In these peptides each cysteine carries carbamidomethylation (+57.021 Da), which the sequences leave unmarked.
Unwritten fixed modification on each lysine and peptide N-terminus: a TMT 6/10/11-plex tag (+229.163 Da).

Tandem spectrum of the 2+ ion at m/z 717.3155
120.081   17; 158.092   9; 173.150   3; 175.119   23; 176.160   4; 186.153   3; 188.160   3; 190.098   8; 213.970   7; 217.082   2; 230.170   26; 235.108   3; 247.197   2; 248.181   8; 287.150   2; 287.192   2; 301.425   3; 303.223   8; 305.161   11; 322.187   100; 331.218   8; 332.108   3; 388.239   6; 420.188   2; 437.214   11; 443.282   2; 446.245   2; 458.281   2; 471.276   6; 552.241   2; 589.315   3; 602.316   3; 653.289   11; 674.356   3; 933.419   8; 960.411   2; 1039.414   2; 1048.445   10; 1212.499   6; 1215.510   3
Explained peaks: y1 +R at 175.119; y2 +F at 322.187; y3 +D at 437.214; y4 +D at 552.241; y5 +T at 653.289; b1 +T at 331.218; b2 +G at 388.239; y1-NH3 at 158.092; y2-NH3 at 305.161; y3-NH3 at 420.188; y9-CH4SO at 1039.414; b3-CH4SO at 471.276; b4-CH4SO at 602.316; b7-CH4SO at 933.419; b8-CH4SO at 1048.445; a1 at 303.223; internal-DT at 217.082; internal-DTD at 332.108; imm(F) at 120.081; intact tag at 230.170
Interpretation: TGM[Oxidation]MDTDDFR
Est. probability: 0.50
Alternative assignments: TGMM[Oxidation]DTDDFR (prob. 0.50)
From protein: F-actin cross-linking protein (Actn1, A1BN54)
Location: 763-772
Protein's organism: Mus musculus
Precursor neutral mass: 1432.616 Da

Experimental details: Organism(s): Mus musculus. Sample details: run type: fraction series; material: hippocampus; time: 12 months of age; extract: RIPA-insoluble fraction (8 M urea, 2% SDS); tmt mix: wild type and N40K transgenic; fraction: 30. The protease here was trypsin. Instrument: Q Exactive HF; fragmentation: HCD.